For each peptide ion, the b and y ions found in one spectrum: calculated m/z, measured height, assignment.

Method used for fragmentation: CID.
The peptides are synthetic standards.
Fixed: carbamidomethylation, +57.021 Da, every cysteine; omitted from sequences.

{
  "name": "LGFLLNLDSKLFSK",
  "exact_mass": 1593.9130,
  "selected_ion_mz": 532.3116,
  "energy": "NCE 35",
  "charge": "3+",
  "peakList": {"171.113": [5, "b2"], "234.145": [1, "y2"], "247.652": [1, "y4^2"], "311.700": [1, "y5^2"], "318.181": [12, "b3"], "355.216": [9, "y6^2"], "381.213": [2, "y3"], "412.729": [1, "y7^2"], "431.265": [7, "b4"], "469.271": [3, "y8^2"], "494.297": [2, "y4"], "526.293": [10, "y9^2"], "544.349": [2, "b5"], "551.319": [1, "b10^2"], "582.835": [38, "y10^2"], "607.861": [1, "b11^2"], "622.392": [1, "y5"], "639.377": [55, "y11^2"], "658.392": [1, "b6"], "681.395": [1, "b12^2"], "709.424": [1, "y6"], "712.911": [100, "y12^2"], "724.911": [1, "b13^2"], "741.422": [97, "y13^2"], "771.476": [1, "b7"], "824.451": [2, "y7"], "886.503": [2, "b8"], "937.535": [1, "y8"], "973.535": [1, "b9"], "1051.578": [1, "y9"], "1101.630": [1, "b10"], "1164.662": [1, "y10"], "1214.714": [1, "b11"]}
}

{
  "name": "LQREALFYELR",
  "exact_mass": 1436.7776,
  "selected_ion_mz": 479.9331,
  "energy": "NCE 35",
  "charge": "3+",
  "peakList": {"175.119": [2, "y1"], "209.126": [1, "y3^2"], "242.150": [2, "b2"], "264.150": [1, "b4^2"], "288.203": [12, "y2"], "290.658": [22, "y4^2"], "299.669": [4, "b5^2"], "356.211": [20, "b6^2"], "364.192": [54, "y5^2"], "398.251": [6, "b3"], "417.246": [43, "y3"], "420.734": [14, "y6^2"], "429.745": [33, "b7^2"], "456.253": [1, "y7^2"], "511.277": [9, "b8^2"], "527.294": [3, "b4"], "575.798": [6, "b9^2"], "580.309": [100, "y4"], "598.331": [26, "b5"], "598.825": [26, "y9^2"], "632.340": [2, "b10^2"], "662.854": [6, "y10^2"], "711.415": [38, "b6"], "727.377": [42, "y5"], "840.461": [2, "y6"], "858.483": [12, "b7"], "911.499": [1, "y7"], "1021.547": [1, "b8"], "1040.541": [1, "y8"], "1150.589": [1, "b9"]}
}

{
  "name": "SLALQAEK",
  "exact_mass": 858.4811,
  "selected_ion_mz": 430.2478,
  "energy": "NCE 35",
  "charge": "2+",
  "peakList": {"147.113": [1, "y1"], "201.123": [31, "b2"], "272.160": [11, "b3"], "276.155": [1, "y2"], "294.671": [1, "y5^2"], "330.190": [3, "y6^2"], "347.193": [4, "y3"], "385.245": [4, "b4"], "386.732": [1, "y7^2"], "475.251": [8, "y4"], "513.303": [1, "b5"], "584.340": [1, "b6"], "588.335": [17, "y5"], "659.372": [100, "y6"], "713.383": [3, "b7"], "772.456": [1, "y7"]}
}

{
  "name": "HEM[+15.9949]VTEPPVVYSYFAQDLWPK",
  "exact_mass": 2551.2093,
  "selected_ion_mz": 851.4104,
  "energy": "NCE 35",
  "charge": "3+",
  "peakList": {"244.166": [20, "y2"], "267.109": [1, "b2"], "272.168": [1, "y4^2"], "307.634": [1, "b5^2"], "329.682": [1, "y5^2"], "372.155": [1, "b6^2"], "414.144": [4, "b3"], "429.229": [2, "y7^2"], "430.245": [100, "y3"], "502.764": [2, "y8^2"], "513.213": [6, "b4"], "518.742": [4, "b9^2"], "543.329": [8, "y4"], "568.276": [18, "b10^2"], "584.295": [4, "y9^2"], "614.260": [7, "b5"], "627.811": [2, "y10^2"], "649.808": [14, "b11^2"], "658.356": [26, "y5"], "693.324": [14, "b12^2"], "709.343": [7, "y11^2"], "743.303": [26, "b6"], "758.877": [13, "y12^2"], "774.856": [11, "b13^2"], "786.414": [35, "y6"], "808.411": [10, "y13^2"], "840.356": [14, "b7"], "856.938": [1, "y14^2"], "857.452": [10, "y7"], "883.908": [45, "b15^2"], "905.464": [8, "y15^2"], "937.408": [2, "b8"], "969.985": [1, "y16^2"], "1004.520": [37, "y8"], "1005.451": [39, "b17^2"], "1020.509": [3, "y17^2"], "1036.477": [17, "b9"], "1070.043": [4, "y18^2"], "1135.545": [15, "b10"], "1143.561": [2, "y19^2"], "1167.583": [10, "y9"], "1254.615": [6, "y10"], "1298.609": [7, "b11"], "1385.641": [3, "b12"], "1417.679": [6, "y11"], "1548.704": [1, "b13"], "1766.809": [1, "b15"], "1809.921": [1, "y15"]}
}

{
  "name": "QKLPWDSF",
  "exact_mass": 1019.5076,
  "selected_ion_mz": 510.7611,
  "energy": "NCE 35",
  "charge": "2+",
  "peakList": {"166.086": [17, "y1"], "253.118": [34, "y2"], "257.161": [5, "b2"], "327.192": [1, "b5^2"], "368.145": [12, "y3"], "370.245": [24, "b3"], "384.706": [1, "b6^2"], "428.222": [23, "b7^2"], "446.732": [1, "y7^2"], "467.298": [2, "b4"], "554.225": [11, "y4"], "651.277": [100, "y5"], "653.377": [9, "b5"], "764.361": [62, "y6"], "768.404": [16, "b6"], "855.436": [7, "b7"], "892.456": [2, "y7"]}
}

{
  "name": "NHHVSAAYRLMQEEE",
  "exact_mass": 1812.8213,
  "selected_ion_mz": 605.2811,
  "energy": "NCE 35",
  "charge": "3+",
  "peakList": {"195.088": [1, "b3^2"], "252.109": [1, "b2"], "277.103": [4, "y2"], "288.138": [1, "b5^2"], "359.175": [2, "b7^2"], "389.168": [2, "b3"], "406.146": [4, "y3"], "440.707": [2, "b8^2"], "467.719": [3, "y7^2"], "488.236": [2, "b4"], "518.757": [12, "b9^2"], "534.204": [15, "y4"], "549.250": [5, "y8^2"], "575.268": [15, "b5"], "575.299": [15, "b10^2"], "584.769": [5, "y9^2"], "620.287": [1, "y10^2"], "640.819": [28, "b11^2"], "646.306": [1, "b6"], "663.803": [1, "y11^2"], "665.245": [4, "y5"], "704.849": [41, "b12^2"], "713.338": [1, "y12^2"], "717.343": [1, "b7"], "769.370": [41, "b13^2"], "778.329": [4, "y6"], "781.867": [1, "y13^2"], "833.891": [100, "b14^2"], "850.396": [1, "y14^2"], "880.406": [5, "b8"], "934.430": [2, "y7"], "1036.507": [1, "b9"], "1097.493": [1, "y8"], "1149.591": [1, "b10"], "1280.632": [1, "b11"]}
}

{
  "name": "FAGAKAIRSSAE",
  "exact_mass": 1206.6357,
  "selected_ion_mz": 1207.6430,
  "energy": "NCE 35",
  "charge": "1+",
  "peakList": {"347.171": [2, "b4"], "393.162": [1, "y4"], "475.266": [6, "b5"], "546.303": [19, "b6"], "549.263": [8, "y5"], "659.388": [26, "b7"], "662.347": [9, "y6"], "733.384": [11, "y7"], "815.489": [55, "b8"], "861.479": [11, "y8"], "902.521": [16, "b9"], "932.516": [10, "y9"], "989.537": [52, "y10"], "989.553": [52, "b10"], "1060.575": [100, "y11"], "1060.590": [100, "b11"]}
}

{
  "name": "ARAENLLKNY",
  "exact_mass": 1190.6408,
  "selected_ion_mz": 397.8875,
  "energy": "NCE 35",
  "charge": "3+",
  "peakList": {"182.081": [6, "y1"], "214.616": [1, "b4^2"], "228.146": [2, "b2"], "269.155": [19, "y4^2"], "271.638": [5, "b5^2"], "296.124": [3, "y2"], "299.183": [1, "b3"], "325.697": [9, "y5^2"], "328.180": [71, "b6^2"], "382.719": [60, "y6^2"], "384.722": [40, "b7^2"], "424.219": [51, "y3"], "428.225": [4, "b4"], "447.240": [1, "y7^2"], "448.769": [6, "b8^2"], "482.759": [1, "y8^2"], "505.791": [21, "b9^2"], "537.303": [100, "y4"], "542.268": [14, "b5"], "560.809": [1, "y9^2"], "650.387": [3, "y5"], "655.352": [18, "b6"], "764.430": [1, "y6"], "768.436": [1, "b7"], "896.531": [1, "b8"]}
}

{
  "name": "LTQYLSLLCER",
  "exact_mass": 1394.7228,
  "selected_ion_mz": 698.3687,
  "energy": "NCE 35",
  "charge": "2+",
  "peakList": {"215.139": [2, "b2"], "304.162": [8, "y2"], "343.198": [5, "b3"], "389.200": [1, "y6^2"], "445.742": [1, "y7^2"], "464.192": [73, "y3"], "506.261": [17, "b4"], "527.273": [1, "y8^2"], "577.276": [59, "y4"], "591.303": [41, "y9^2"], "619.345": [35, "b5"], "641.827": [7, "y10^2"], "690.360": [34, "y5"], "706.377": [3, "b6"], "777.392": [100, "y6"], "819.461": [22, "b7"], "890.476": [36, "y7"], "932.545": [32, "b8"], "1053.540": [39, "y8"], "1092.576": [6, "b9"], "1181.598": [9, "y9"], "1221.618": [4, "b10"], "1282.646": [1, "y10"]}
}

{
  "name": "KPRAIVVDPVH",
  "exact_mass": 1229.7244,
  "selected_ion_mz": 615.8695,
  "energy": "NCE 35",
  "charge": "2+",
  "peakList": {"226.155": [1, "b2"], "255.145": [2, "y2"], "283.692": [2, "b5^2"], "333.184": [1, "y6^2"], "333.227": [1, "b6^2"], "352.198": [46, "y3"], "382.256": [19, "b3"], "389.727": [1, "y7^2"], "425.245": [1, "y8^2"], "440.274": [2, "b8^2"], "453.293": [1, "b4"], "467.225": [7, "y4"], "488.801": [3, "b9^2"], "503.296": [5, "y9^2"], "538.335": [8, "b10^2"], "551.822": [4, "y10^2"], "566.293": [5, "y5"], "566.377": [5, "b5"], "665.362": [4, "y6"], "665.446": [4, "b6"], "764.514": [10, "b7"], "778.446": [1, "y7"], "849.483": [1, "y8"], "879.541": [100, "b8"], "976.594": [2, "b9"], "1005.584": [1, "y9"], "1075.662": [55, "b10"], "1102.637": [1, "y10"]}
}

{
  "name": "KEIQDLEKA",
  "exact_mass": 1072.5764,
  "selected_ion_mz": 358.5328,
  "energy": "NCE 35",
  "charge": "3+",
  "peakList": {"174.100": [1, "y3^2"], "186.118": [2, "b3^2"], "218.150": [6, "y2"], "230.642": [12, "y4^2"], "250.147": [40, "b4^2"], "258.145": [2, "b2"], "288.155": [14, "y5^2"], "307.661": [23, "b5^2"], "347.193": [100, "y3"], "352.185": [91, "y6^2"], "364.203": [6, "b6^2"], "371.229": [17, "b3"], "408.727": [4, "y7^2"], "428.724": [2, "b7^2"], "460.277": [22, "y4"], "473.248": [4, "y8^2"], "492.772": [14, "b8^2"], "499.287": [6, "b4"], "575.304": [30, "y5"], "614.314": [27, "b5"], "703.362": [1, "y6"], "727.398": [1, "b6"], "856.441": [1, "b7"]}
}

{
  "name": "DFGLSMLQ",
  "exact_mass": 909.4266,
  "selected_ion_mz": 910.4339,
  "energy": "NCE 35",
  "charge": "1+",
  "peakList": {"260.160": [1, "y2"], "263.103": [1, "b2"], "320.124": [1, "b3"], "391.201": [2, "y3"], "433.208": [1, "b4"], "478.233": [6, "y4"], "520.240": [12, "b5"], "591.317": [1, "y5"], "648.339": [8, "y6"], "651.281": [26, "b6"], "764.365": [100, "b7"], "795.407": [1, "y7"]}
}

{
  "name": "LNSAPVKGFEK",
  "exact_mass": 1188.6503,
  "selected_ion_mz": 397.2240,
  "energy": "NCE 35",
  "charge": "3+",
  "peakList": {"147.113": [1, "y1"], "212.116": [1, "y3^2"], "228.134": [17, "b2"], "240.626": [1, "y4^2"], "276.155": [1, "y2"], "304.674": [1, "y5^2"], "315.166": [1, "b3"], "354.208": [1, "y6^2"], "384.224": [1, "b8^2"], "402.734": [20, "y7^2"], "423.224": [1, "y3"], "438.253": [9, "y8^2"], "457.758": [1, "b9^2"], "480.245": [4, "y4"], "481.769": [83, "y9^2"], "522.280": [3, "b10^2"], "538.790": [100, "y10^2"], "582.325": [1, "b6"], "608.340": [2, "y5"], "707.409": [1, "y6"], "710.420": [1, "b7"], "767.441": [1, "b8"], "804.461": [2, "y7"], "875.499": [1, "y8"], "914.509": [1, "b9"]}
}